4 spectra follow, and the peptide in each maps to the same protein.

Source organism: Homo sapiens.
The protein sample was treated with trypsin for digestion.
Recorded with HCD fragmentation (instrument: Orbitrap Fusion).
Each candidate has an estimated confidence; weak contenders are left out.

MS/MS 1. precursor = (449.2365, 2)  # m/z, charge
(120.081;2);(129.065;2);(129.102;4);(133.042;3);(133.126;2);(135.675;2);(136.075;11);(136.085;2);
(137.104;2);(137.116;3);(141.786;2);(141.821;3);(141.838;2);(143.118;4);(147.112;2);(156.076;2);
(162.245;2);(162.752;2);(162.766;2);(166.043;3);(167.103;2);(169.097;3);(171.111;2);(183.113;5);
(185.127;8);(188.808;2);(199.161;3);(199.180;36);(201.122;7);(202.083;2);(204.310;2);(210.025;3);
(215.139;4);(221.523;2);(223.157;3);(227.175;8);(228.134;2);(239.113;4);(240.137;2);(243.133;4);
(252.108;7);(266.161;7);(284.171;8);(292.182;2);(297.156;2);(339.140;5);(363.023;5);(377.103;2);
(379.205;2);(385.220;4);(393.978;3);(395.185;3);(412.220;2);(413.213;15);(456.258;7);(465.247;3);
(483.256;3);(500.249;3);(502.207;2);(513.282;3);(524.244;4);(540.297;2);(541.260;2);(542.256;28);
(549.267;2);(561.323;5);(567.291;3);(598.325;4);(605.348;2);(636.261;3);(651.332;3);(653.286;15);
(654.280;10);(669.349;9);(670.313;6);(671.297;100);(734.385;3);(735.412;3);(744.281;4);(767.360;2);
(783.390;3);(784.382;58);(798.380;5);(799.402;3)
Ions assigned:
185.127,y1 +R[Label:13C(6)15N(4)]
413.213,y3 +NN
542.256,y4 +E
671.297,y5 +E
784.382,y6 +L
227.175,b2 +IL
524.244,y4-H2O
653.286,y5-H2O
767.360,y6-NH3
199.180,a2
215.139,int(LE-CO)
243.133,int(LE)
Peptide candidates: {"ILEENNR[Label:13C(6)15N(4)]": "secure"}

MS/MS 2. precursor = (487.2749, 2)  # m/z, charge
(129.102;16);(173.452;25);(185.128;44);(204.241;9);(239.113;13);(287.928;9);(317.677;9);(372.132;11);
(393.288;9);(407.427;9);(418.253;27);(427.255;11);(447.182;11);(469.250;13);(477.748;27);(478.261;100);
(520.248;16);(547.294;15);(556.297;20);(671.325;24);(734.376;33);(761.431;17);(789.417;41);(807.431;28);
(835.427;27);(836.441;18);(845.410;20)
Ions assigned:
185.128,y1 +R[Label:13C(6)15N(4)]
427.255,y3 +IE
556.297,y4 +E
671.325,y5 +D
807.431,y6 +K[Label:13C(6)15N(2)]
418.253,b3 +R[Label:13C(6)15N(4)]K[Label:13C(6)15N(2)]D
547.294,b4 +E
789.417,b6 +IE
761.431,a6
Peptide candidates: {"R[Label:13C(6)15N(4)]K[Label:13C(6)15N(2)]DEIER[Label:13C(6)15N(4)]": "secure"}

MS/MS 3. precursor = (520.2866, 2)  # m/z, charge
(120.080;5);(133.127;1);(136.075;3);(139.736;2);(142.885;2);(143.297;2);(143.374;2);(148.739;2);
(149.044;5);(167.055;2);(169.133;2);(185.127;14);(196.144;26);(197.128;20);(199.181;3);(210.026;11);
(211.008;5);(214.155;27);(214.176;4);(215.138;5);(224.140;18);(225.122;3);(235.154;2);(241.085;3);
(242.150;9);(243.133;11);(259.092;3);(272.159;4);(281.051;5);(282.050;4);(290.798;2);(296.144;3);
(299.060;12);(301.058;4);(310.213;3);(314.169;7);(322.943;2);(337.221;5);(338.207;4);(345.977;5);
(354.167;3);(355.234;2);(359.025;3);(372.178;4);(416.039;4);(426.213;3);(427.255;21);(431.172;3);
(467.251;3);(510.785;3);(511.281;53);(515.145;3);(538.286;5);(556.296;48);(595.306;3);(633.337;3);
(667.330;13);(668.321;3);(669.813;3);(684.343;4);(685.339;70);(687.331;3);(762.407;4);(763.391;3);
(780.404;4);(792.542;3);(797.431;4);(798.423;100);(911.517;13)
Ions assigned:
185.127,y1 +R[Label:13C(6)15N(4)]
314.169,y2 +E
427.255,y3 +L
556.296,y4 +E
685.339,y5 +E
798.423,y6 +L
242.150,b2 +QL
355.234,b3 +L
538.286,y4-H2O
667.330,y5-H2O
224.140,b2-H2O
225.122,b2-NH3
337.221,b3-H2O
338.207,b3-NH3
467.251,b4-NH3
595.306,b5-H2O
214.155,a2
511.281,prec-H2O²⁺
215.138,int(LE-CO)
243.133,int(LE)
259.092,int(EE)
354.167,int(LEE-H2O)
372.178,int(LEE)
Peptide candidates: {"QLLEELER[Label:13C(6)15N(4)]": "secure"}

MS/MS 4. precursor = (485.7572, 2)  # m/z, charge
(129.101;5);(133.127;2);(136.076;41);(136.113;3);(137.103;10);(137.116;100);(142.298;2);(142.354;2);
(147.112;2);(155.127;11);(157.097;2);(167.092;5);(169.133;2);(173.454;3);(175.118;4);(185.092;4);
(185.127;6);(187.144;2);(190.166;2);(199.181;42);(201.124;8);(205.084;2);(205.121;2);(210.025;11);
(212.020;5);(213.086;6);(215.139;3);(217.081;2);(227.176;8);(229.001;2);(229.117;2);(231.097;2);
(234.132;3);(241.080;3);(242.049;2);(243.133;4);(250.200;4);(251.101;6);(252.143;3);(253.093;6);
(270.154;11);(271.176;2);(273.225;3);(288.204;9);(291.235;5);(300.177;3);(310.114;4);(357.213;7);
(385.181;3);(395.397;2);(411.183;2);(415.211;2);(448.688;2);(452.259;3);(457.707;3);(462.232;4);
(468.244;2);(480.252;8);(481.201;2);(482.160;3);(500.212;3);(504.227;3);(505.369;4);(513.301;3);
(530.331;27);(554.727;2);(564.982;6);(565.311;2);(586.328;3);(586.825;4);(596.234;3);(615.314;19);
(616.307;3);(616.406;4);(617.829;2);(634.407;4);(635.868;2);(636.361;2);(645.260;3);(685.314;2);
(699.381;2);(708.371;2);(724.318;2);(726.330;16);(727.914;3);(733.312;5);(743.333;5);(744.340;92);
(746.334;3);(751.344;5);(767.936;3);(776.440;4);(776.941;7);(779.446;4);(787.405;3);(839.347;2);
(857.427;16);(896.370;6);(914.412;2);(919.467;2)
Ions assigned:
185.127,y1 +R[Label:13C(6)15N(4)]
357.213,y3 +TA
744.340,y6 +EEE
857.427,y7 +I
227.176,b2 +LI
468.244,y4-H2O
726.330,y6-H2O
199.181,a2
Peptide candidates: {"LIEEETAR[Label:13C(6)15N(4)]": "probable"}

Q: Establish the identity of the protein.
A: Arginine and glutamate-rich protein 1 (ARGLU1, Q9NWB6).

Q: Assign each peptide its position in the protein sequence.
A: LIEEETAR (125-132), RKDEIER (149-155), QLLEELER (171-178), ILEENNR (204-210).

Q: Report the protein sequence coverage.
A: The sequence coverage is 30 of 273 residues, equal to 11%.